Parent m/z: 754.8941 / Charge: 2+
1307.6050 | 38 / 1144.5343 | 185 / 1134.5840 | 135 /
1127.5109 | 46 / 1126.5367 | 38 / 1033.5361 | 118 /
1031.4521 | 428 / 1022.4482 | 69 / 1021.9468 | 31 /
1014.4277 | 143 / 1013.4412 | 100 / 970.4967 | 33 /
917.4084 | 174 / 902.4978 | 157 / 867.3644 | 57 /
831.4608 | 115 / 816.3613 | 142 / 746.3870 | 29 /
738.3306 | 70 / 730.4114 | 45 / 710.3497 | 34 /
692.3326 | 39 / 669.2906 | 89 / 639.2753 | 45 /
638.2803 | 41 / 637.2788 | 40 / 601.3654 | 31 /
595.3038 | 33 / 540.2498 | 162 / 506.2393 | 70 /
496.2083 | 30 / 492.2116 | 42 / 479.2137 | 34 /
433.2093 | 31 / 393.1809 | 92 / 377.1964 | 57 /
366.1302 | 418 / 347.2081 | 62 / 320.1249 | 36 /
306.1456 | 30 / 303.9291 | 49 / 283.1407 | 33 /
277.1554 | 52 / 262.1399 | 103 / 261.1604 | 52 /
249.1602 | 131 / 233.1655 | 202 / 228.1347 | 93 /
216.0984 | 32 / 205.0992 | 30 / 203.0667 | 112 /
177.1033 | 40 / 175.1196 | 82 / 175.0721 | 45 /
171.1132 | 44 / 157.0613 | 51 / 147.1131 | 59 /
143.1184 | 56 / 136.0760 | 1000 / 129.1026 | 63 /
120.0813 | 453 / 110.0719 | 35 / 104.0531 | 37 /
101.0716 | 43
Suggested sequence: GLGFTMATEEAIIR - 99%
Matched intensity: 22% | Bond coverage: 9 of 13 | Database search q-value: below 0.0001 | Observed mass: 1507.774 Da | Stretches of unproven order: G1-L2, E10-I13
Assigned peaks: 104.05 (Imm-M), 120.08 (Imm-F), 143.12 (a2), 171.11 (b2), 175.12 (y1), 228.13 (b3), 306.15 (internal GFT), 601.37 (y5), 730.41 (y6), 746.39 (precursor-NH3^2), 831.46 (y7), 902.50 (y8), 1033.54 (y9), 1134.58 (y10)

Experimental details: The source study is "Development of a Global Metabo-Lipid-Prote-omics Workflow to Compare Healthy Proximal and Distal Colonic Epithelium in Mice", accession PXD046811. The material is from Mus musculus. Sample conditions: genotype: wild type; health: healthy. The protein sample was treated with trypsin for digestion. Acquisition: HCD on Q Exactive HF-X.